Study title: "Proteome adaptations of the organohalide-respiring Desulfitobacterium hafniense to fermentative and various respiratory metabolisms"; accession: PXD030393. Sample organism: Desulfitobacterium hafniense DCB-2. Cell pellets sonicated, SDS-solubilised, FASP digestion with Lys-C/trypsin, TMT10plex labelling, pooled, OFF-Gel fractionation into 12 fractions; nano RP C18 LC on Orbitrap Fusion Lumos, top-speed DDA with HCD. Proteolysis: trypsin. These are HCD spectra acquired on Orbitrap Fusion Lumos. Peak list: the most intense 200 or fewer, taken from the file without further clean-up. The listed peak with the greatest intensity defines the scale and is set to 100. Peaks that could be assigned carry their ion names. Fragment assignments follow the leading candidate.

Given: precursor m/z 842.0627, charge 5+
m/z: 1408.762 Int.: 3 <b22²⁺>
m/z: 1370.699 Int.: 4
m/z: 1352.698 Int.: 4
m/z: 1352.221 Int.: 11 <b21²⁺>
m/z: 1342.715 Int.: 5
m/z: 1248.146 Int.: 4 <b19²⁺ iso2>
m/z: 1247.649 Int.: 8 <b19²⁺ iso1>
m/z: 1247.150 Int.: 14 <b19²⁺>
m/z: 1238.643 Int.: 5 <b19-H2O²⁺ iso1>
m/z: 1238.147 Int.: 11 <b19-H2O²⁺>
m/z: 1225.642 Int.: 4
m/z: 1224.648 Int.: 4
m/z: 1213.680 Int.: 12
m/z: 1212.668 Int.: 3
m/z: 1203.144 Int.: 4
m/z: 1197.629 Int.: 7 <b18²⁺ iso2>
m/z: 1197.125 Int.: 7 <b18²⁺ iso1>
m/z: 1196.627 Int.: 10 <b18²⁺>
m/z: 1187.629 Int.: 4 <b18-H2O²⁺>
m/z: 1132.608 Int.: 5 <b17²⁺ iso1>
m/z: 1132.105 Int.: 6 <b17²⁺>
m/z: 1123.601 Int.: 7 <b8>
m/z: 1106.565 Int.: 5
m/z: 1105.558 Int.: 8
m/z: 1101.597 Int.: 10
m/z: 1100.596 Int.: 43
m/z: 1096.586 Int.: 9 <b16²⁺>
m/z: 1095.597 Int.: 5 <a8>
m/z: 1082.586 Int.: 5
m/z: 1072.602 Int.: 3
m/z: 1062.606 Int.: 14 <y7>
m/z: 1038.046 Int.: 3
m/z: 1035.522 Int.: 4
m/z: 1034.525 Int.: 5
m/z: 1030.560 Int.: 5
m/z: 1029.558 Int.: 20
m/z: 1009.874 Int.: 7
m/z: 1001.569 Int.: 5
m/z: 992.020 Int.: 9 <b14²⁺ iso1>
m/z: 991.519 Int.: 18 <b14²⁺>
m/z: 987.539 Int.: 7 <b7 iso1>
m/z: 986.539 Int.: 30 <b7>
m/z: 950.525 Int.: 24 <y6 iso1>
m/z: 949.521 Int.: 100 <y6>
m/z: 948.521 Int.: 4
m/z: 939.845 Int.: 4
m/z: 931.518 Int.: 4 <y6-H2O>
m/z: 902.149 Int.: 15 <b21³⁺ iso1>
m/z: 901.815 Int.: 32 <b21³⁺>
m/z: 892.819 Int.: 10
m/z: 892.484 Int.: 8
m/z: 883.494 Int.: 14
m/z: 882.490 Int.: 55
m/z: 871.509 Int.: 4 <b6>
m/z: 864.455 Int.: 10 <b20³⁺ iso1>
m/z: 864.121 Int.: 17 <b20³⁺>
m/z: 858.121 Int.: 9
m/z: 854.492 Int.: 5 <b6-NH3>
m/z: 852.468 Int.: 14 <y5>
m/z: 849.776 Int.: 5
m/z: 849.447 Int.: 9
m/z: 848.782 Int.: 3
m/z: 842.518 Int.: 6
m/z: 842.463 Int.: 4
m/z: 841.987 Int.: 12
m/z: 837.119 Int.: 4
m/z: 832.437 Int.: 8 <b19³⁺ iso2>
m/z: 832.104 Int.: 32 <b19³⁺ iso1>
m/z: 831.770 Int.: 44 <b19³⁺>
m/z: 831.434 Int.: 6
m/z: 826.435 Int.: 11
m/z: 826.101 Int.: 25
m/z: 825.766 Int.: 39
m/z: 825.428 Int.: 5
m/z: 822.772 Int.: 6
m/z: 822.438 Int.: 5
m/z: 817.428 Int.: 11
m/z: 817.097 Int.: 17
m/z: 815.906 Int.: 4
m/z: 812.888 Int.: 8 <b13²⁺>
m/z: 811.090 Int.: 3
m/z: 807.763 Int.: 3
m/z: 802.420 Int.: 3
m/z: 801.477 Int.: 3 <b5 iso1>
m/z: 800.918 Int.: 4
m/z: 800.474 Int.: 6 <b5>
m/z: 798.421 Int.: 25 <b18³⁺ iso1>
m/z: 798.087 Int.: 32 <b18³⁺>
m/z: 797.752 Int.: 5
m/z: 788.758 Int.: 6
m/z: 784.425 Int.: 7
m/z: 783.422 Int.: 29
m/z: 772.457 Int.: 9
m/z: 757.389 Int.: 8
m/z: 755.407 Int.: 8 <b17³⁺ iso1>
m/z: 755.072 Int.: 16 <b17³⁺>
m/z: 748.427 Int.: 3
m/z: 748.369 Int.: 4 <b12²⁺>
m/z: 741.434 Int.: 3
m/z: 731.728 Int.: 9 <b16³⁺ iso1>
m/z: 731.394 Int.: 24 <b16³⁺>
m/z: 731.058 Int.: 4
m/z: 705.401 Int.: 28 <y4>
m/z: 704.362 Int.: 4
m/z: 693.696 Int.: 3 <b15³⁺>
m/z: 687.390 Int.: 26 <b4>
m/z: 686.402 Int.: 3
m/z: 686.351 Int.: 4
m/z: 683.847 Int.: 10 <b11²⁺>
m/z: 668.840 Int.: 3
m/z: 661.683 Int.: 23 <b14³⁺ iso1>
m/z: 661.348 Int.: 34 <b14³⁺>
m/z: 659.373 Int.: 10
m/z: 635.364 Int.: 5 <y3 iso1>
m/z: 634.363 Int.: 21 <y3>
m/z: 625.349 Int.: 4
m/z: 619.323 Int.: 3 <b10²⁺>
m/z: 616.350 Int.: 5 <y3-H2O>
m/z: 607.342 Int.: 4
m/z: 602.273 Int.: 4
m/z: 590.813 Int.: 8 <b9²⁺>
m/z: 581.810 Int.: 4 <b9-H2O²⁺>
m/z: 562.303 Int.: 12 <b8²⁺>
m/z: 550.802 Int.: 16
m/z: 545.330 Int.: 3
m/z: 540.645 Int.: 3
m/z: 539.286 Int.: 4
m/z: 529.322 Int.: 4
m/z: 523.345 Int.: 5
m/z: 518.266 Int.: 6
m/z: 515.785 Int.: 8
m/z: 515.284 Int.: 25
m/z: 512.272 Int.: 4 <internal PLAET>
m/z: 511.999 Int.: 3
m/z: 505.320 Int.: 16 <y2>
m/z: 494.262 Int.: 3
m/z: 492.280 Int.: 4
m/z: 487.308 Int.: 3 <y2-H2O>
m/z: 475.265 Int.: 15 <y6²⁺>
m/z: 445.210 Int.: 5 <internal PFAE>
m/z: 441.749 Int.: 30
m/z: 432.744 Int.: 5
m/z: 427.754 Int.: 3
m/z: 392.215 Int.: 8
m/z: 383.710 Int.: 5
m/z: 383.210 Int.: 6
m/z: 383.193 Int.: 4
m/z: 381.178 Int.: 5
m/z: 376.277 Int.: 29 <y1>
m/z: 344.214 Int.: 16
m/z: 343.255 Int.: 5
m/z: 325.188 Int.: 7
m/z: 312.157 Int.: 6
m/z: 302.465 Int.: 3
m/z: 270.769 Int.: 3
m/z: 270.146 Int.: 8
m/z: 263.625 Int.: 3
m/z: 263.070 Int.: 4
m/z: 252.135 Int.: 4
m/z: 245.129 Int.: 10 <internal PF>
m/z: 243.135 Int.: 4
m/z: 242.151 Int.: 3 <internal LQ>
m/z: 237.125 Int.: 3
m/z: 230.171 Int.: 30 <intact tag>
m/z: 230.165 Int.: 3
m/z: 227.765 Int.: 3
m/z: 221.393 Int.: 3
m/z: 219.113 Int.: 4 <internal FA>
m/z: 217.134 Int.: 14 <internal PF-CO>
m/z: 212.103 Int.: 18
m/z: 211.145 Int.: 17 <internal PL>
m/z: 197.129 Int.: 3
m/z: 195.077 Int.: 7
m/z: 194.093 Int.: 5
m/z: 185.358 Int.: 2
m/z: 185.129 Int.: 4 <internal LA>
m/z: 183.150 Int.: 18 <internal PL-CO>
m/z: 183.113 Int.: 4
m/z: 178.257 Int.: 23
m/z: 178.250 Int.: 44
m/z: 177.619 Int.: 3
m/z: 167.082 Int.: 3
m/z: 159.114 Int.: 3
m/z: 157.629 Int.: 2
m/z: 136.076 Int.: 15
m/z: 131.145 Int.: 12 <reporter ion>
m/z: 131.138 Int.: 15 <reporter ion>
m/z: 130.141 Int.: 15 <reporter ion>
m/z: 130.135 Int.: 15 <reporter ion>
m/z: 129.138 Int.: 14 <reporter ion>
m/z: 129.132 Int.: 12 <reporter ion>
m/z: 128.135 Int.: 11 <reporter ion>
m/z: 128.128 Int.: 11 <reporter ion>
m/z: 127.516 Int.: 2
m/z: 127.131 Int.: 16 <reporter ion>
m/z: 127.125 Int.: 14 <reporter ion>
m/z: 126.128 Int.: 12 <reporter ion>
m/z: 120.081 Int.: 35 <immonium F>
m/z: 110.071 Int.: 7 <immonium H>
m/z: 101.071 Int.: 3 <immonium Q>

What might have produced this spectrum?
[TMT6plex]-TLQDLADHGGEEEK[TMT6plex]PLAETPIIQTVLPFAEEK[TMT6plex]
Match probability: 0.98

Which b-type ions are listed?
b4, b5, b6, b7, b8, b9, b10, b11, b12, b13, b14, b15, b16, b17, b18, b19, b20, b21 and b22.